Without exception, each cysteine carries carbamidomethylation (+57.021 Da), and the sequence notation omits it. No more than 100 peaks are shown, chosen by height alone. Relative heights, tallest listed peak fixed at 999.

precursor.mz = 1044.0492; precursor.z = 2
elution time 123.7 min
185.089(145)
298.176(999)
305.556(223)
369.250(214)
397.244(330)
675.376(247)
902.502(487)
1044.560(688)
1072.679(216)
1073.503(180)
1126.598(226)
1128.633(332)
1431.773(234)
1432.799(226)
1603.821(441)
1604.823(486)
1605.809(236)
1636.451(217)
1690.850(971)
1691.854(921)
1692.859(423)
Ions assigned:
m/z 675.376: y7
m/z 902.502: y9 +LN
m/z 1431.773: y14
m/z 1603.821: y16 +GD
m/z 1690.850: y17 +S
m/z 185.089: b2 +SP
m/z 298.176: b3 +L
m/z 397.244: b4 +V
m/z 369.250: a4
m/z 1604.823: y16 M+1
m/z 1691.854: y17 M+1
m/z 1692.859: y17 M+2
Top hit: SPLVSGDESSLLLNAASTVAR
Estimated confidence: high, 90%
Chemical formula: C88H151N25O33
Theoretical neutral mass: 2086.0906 Da
Bonds covered: 7 of 20
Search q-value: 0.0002
Protein match: Rho-related BTB domain-containing protein 3 (RHOBTB3, O94955)
Stretches of unproven order: S1-P2, G6-D7, E8-L12, L13-N14, A15-R21

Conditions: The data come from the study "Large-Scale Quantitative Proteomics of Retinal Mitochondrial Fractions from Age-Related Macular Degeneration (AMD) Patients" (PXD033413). The material is from Homo sapiens. Experimental condition: material: retinal pigment epithelium, organelle-enriched fraction; clinical group: no AMD (Minnesota Grading System stage 1). Protease: trypsin. The instrument used was Orbitrap Fusion Lumos.